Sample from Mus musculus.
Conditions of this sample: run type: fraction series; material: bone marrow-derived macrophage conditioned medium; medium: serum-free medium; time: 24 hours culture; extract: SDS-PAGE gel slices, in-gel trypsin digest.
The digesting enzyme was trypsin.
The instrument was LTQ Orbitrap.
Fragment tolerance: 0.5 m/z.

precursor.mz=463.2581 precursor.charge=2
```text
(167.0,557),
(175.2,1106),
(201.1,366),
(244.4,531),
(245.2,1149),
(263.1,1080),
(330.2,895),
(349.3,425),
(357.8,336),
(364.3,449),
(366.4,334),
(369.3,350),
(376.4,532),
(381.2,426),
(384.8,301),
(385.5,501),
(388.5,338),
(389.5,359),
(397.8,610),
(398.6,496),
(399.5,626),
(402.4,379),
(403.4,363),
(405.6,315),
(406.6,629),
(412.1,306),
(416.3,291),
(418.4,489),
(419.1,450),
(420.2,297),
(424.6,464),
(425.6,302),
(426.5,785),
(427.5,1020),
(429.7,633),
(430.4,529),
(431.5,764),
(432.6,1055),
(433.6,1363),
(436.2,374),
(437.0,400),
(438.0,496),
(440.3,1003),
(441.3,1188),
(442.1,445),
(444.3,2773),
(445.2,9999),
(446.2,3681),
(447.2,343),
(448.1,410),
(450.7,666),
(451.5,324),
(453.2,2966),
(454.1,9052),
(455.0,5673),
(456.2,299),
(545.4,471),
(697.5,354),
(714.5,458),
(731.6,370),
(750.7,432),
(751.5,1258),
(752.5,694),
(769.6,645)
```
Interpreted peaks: nothing assigned
Rank 1: unknown